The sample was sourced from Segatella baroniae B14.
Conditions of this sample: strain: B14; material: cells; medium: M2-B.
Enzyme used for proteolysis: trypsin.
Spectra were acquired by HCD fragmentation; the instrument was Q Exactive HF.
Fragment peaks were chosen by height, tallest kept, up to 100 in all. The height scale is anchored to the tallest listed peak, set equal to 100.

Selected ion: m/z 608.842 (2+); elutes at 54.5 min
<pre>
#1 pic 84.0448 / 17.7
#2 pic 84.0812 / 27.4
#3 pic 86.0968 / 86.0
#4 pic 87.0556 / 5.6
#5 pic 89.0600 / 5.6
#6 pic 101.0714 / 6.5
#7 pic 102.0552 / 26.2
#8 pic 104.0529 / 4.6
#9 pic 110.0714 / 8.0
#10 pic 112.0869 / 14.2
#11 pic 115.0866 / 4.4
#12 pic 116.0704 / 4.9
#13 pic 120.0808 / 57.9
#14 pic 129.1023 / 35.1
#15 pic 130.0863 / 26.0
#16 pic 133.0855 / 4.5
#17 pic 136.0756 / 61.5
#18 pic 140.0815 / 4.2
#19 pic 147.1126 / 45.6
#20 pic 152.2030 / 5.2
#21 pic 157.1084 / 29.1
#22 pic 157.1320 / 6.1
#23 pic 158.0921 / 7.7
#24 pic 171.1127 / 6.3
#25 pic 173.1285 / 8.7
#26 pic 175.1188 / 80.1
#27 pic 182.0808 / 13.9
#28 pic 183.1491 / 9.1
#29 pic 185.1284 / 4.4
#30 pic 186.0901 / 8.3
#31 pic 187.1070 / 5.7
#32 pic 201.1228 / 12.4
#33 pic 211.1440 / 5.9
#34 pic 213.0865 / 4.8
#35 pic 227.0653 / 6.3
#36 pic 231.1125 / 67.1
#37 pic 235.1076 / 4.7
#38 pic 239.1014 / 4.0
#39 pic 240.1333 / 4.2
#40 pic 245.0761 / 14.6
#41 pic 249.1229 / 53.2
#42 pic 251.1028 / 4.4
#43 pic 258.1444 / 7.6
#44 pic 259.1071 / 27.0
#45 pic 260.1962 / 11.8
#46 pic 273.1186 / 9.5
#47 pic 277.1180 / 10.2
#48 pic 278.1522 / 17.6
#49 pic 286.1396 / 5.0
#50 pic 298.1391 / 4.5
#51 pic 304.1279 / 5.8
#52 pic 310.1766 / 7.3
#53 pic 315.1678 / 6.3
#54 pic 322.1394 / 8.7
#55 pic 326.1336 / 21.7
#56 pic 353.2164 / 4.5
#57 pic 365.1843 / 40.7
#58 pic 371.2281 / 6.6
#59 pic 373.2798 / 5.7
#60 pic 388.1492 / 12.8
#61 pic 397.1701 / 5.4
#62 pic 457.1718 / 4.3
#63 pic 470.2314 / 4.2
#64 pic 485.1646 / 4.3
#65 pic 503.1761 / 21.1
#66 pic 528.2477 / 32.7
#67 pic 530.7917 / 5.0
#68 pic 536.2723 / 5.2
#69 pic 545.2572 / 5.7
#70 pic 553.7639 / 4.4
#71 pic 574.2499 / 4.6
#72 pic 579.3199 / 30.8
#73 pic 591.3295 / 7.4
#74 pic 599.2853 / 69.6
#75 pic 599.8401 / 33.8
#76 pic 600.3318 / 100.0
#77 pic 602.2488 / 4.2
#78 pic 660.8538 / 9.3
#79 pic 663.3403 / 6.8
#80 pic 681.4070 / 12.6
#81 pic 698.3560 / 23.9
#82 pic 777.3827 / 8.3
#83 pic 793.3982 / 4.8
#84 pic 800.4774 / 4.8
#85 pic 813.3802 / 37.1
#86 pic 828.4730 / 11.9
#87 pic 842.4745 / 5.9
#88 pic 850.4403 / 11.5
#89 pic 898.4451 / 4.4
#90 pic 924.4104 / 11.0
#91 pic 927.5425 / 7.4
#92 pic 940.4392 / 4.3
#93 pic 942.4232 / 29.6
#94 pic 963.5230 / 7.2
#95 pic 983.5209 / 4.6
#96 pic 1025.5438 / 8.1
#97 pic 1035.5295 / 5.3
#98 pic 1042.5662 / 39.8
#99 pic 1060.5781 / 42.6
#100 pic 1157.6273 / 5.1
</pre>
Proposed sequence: RPISINFVDR, firm, 99%
Chemical formula: C54H89N17O15 | Theoretical neutral mass: 1215.6724 Da | Bonds covered: 7 of 9 | Neutral mass: 1215.669 Da | Residues the ladder does not order: S4-N6
Identified fragments: 86.0968: immonium L/I, 87.0556: immonium N, 112.0869: immonium R-NH3, 120.0808: immonium F, 157.1084: y(1)-H2O, 158.0921: y(1)-NH3, 175.1188: y(1), 273.1186: y(2)-NH3, 315.1678: SIN internal, 530.7917: y(9)++, 599.8401: parent-H2O++, 600.3318: parent-NH3++, 681.4070: b(6), 800.4774: a(7), 828.4730: b(7), 850.4403: y(7), 927.5425: b(8), 963.5230: y(8), 1025.5438: b(9)-NH3, 1042.5662: b(9), 1060.5781: y(9)
Probably co-isolated: EFEDVAYSMK, charge 2, m/z 609.77; its peaks: 147.1126: y(1), 277.1180: b(2), 278.1522: y(2), 365.1843: y(3), 528.2477: y(4), 599.2853: y(5), 698.3560: y(6), 813.3802: y(7), 942.4232: y(8)